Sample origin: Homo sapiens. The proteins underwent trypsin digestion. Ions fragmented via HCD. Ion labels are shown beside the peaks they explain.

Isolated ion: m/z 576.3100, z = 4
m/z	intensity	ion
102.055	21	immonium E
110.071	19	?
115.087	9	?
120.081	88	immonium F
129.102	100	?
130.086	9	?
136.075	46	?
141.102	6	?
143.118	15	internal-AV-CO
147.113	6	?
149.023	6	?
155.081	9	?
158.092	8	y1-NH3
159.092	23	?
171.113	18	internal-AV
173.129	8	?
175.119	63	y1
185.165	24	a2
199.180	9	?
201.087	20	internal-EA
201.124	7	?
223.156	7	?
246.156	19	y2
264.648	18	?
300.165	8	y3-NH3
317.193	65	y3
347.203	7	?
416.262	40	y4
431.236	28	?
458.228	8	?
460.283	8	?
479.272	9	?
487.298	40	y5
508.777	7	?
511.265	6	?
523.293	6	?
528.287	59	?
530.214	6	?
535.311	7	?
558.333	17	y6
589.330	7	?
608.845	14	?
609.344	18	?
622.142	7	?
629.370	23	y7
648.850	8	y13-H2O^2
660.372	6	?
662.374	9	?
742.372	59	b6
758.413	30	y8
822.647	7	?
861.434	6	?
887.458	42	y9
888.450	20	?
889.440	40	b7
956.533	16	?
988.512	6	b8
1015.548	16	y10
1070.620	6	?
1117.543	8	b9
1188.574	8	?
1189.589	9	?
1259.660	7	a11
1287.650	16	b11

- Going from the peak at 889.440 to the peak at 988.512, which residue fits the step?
  The match is valine (V): gap 99.072, residue mass 99.068.

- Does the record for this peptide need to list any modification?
  Nope.

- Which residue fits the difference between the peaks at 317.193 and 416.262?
  They sit 99.069 apart, and that matches valine (V) (residue mass 99.068).

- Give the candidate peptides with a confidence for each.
  1. LVEREDFVEAVKEEAAAVAAR, probability 0.90